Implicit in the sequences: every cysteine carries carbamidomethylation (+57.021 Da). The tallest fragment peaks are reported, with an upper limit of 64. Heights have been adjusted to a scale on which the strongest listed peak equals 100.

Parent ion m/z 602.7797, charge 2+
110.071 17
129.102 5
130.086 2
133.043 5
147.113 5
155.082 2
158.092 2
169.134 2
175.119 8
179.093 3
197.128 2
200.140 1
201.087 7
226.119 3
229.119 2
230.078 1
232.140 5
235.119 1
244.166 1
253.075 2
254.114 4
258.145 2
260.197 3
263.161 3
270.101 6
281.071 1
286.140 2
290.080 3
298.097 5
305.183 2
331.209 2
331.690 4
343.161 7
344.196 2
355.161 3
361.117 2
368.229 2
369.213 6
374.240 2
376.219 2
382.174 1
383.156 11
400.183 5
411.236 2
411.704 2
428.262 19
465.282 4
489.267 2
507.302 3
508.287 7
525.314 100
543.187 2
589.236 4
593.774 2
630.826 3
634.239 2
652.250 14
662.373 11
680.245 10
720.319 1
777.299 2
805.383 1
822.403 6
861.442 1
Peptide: (-17.03)-QAAECHPPVGR
Est. probability: 99%
Modified residues: cyclisation to pyroglutamate on the N-terminus; Molecular formula: C50H77N17O16S; Bonds covered: 8 of 10; Source protein: Cohesin subunit SA-2 (STAG2, Q8N3U4); Organism: Homo sapiens; Residues the ladder does not order: Q1-A3
Fragment matches:
  175.12 y(1)
  232.14 y(2)
  331.21 y(3)
  428.26 y(4)
  525.31 y(5)
  263.16 y(5)++
  662.37 y(6)
  331.69 y(6)++
  822.40 y(7)
  411.70 y(7)++
  254.11 b(3)
  383.16 b(4)
  543.19 b(5)
  680.25 b(6)
  777.30 b(7)
  158.09 y(1)-NH3
  411.24 y(4)-NH3
  508.29 y(5)-NH3
  805.38 y(7)-NH3
  155.08 a(2)
  226.12 a(3)
  355.16 a(4)
  652.25 a(6)
  593.77 prec-H2O++
  169.13 int. PV-CO
  197.13 int. PV
  201.09 int. AE
  235.12 int. HP
  270.10 int. CH-CO
  290.08 int. EC
  298.10 int. CH
  361.12 int. AEC
  110.07 imm(H)
  133.04 imm(C(cam))

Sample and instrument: In terms of species, the sample is from Homo sapiens. Recorded for this sample: clinical group: histologically normal; time: adult; material: natural killer cells; extract: SDS-PAGE gel protein fractionation; method: gel fractionation, LTQ Orbitrap Elite; fraction: 06. Digestion was done with trypsin. Fragmented using HCD.